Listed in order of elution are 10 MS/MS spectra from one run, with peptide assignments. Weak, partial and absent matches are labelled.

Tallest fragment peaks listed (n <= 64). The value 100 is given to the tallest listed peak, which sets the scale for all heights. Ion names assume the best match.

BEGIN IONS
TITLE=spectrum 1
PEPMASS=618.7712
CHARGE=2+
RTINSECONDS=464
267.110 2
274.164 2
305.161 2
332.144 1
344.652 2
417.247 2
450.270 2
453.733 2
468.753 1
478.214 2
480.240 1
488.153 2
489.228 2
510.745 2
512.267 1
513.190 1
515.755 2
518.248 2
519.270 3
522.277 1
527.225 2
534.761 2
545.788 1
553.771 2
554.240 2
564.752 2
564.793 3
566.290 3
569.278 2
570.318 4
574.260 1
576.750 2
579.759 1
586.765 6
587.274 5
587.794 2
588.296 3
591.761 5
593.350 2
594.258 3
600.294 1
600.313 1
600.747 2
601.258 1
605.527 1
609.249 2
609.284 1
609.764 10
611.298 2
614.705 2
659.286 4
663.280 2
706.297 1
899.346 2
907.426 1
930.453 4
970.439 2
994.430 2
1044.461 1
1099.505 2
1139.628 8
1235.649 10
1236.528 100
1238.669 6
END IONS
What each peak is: none
Candidate sequences: not identified
Neutral mass: 1235.528 Da

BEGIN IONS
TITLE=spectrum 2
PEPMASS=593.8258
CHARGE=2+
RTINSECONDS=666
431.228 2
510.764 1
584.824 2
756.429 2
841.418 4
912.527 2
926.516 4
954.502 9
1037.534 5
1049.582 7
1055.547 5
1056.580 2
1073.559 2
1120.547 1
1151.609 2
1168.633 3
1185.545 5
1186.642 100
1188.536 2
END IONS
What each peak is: none
Candidate sequences: no reliable match
Neutral mass: 1185.637 Da

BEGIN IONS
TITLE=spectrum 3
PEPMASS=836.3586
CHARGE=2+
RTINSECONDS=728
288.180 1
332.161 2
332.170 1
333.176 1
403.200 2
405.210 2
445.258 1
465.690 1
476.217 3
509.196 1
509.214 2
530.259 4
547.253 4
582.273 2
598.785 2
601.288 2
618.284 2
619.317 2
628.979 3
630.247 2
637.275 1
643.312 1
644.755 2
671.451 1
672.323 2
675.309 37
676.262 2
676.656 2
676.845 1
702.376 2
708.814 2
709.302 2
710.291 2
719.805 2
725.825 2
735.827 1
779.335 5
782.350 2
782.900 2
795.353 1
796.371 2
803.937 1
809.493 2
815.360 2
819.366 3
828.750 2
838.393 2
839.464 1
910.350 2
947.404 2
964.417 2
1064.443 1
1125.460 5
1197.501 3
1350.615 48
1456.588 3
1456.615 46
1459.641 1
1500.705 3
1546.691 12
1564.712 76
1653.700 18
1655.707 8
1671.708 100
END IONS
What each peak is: none
Candidate sequences: unknown
Neutral mass: 1670.703 Da

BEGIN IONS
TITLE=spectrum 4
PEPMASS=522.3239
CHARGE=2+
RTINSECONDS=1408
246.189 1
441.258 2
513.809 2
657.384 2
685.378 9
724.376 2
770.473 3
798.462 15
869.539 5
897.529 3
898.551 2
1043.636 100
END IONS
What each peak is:
441.258,b4+
685.378,b6+
798.462,b7+
897.529,b8+
657.384,a6+
770.473,a7+
869.539,a8+
513.809,precursor-NH3++
1043.636,precursor+
Candidate sequences:
- RVQGPFLVK (90%)
Formula: C49H82N14O11; Theoretical neutral mass: 1042.6287 Da; Error: +4.3 ppm; Intensity explained: 97%; Neutral mass: 1042.633 Da

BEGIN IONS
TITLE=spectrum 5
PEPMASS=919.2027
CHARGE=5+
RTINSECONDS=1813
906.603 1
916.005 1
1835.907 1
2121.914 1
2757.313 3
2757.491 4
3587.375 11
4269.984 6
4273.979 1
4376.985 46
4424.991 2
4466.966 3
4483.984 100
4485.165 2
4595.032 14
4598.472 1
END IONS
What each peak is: none
Candidate sequences: not identified
Neutral mass: 4590.977 Da

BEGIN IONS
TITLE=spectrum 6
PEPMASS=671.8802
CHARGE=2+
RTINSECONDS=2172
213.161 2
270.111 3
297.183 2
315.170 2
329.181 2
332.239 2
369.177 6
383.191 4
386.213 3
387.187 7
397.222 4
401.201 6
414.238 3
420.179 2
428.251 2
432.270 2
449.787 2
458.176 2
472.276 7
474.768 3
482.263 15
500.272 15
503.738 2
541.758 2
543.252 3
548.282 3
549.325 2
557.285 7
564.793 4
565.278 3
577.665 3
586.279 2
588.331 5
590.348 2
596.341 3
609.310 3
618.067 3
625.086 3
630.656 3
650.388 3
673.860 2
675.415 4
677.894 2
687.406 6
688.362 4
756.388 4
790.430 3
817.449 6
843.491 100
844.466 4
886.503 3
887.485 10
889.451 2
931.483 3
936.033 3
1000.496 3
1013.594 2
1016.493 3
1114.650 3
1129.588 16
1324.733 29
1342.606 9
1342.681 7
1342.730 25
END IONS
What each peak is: none
Candidate sequences: not identified
Neutral mass: 1341.746 Da

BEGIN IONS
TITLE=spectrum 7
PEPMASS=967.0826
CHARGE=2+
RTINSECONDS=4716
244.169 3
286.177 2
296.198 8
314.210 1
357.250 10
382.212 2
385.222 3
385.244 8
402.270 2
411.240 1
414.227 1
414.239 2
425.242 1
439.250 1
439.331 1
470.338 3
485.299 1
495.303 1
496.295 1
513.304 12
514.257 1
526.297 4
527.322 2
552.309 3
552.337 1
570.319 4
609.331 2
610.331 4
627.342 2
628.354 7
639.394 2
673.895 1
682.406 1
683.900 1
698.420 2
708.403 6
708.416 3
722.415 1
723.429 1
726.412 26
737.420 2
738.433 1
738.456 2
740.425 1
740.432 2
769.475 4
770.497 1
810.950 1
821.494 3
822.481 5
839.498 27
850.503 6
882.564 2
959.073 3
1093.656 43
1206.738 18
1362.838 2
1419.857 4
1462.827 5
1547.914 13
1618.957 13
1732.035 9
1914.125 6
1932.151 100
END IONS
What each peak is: none
Candidate sequences: no peptide assigned
Neutral mass: 1932.151 Da

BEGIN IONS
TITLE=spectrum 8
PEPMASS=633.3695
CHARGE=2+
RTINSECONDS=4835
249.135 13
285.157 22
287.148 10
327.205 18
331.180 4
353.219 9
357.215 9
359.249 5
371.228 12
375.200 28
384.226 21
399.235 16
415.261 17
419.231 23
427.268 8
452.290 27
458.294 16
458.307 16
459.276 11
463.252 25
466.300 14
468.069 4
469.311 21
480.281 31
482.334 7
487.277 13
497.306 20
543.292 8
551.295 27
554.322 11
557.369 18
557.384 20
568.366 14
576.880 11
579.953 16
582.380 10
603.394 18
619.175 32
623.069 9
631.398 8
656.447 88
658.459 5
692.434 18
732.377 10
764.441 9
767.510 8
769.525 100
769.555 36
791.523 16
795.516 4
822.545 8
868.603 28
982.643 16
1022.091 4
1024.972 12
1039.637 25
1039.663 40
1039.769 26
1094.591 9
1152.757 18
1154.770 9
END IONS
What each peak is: none
Candidate sequences: not identified
Neutral mass: 1264.724 Da

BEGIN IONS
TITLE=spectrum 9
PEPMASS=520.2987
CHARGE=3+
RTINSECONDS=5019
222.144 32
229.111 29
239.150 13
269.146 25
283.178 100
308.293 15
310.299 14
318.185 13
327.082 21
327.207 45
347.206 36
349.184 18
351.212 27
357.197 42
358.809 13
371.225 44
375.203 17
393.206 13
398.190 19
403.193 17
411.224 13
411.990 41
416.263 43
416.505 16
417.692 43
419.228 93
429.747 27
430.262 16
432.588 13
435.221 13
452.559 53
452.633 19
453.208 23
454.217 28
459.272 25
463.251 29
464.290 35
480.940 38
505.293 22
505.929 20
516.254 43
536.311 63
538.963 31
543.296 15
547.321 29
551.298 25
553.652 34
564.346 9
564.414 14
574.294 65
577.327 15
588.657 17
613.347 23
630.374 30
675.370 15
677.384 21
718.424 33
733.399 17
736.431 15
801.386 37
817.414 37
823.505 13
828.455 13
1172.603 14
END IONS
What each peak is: none
Candidate sequences: unidentified
Neutral mass: 1557.874 Da

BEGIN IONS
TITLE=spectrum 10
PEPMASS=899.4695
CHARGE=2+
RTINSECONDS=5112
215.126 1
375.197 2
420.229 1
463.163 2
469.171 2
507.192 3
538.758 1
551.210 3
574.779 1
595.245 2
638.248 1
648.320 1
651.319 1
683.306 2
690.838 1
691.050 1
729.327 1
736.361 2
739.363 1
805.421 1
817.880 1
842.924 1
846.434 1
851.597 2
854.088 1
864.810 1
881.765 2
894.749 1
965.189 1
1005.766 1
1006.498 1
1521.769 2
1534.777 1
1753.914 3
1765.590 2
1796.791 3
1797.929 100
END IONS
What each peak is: none
Candidate sequences: unknown
Neutral mass: 1796.924 Da

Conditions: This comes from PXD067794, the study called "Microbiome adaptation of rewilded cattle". Source organism: Bos taurus. Recorded for this sample: material: feces; setting: rewilded free-ranging herd, forest and coastal foraging; extract: microbial cell protein, in-gel tryptic digest. Protease used: trypsin. Data acquired on timsTOF Pro.